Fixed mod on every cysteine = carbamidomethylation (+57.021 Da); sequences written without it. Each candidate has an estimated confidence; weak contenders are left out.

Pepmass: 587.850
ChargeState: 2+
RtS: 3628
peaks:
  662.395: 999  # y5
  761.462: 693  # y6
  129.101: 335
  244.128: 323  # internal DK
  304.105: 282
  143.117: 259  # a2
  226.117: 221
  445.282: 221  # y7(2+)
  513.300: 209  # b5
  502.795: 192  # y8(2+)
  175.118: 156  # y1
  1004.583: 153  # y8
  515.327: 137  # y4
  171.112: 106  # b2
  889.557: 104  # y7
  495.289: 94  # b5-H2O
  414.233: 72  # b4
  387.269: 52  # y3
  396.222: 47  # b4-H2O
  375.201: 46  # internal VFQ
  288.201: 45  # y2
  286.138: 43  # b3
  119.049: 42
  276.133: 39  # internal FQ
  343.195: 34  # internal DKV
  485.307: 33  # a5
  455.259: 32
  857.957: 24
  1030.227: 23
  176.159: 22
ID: GLDKVFQVLR, probability 99%
Chemical formula: C54H91N15O14
Calculated mass: 1173.6870 Da
Matched intensity: 81%
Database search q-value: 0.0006
Protein: RNA polymerase-binding transcription factor CarD (carD, A0R561)
Location: 66-75
Organism: Mycolicibacterium smegmatis
Observed mass: 1173.685 Da
Specificity: one end was not made by the enzyme
Stretches of unproven order: G1-L2

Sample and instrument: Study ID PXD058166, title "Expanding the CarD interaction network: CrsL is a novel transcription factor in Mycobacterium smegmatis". Organism of origin: Mycolicibacterium smegmatis. Sample details: material: cells; genotype: CarD-FLAG; treatment: anhydrotetracycline induction; dose: 1 ng/mL anhydrotetracycline; time: stationary phase (24 h); medium: Middlebrook 7H9 with 0.2% glycerol and 0.05% Tween 80; extract: anti-FLAG immunoprecipitation eluate. Proteins were subjected to digestion with trypsin. Fragmentation was carried out by HCD, with Orbitrap Fusion Lumos as the instrument.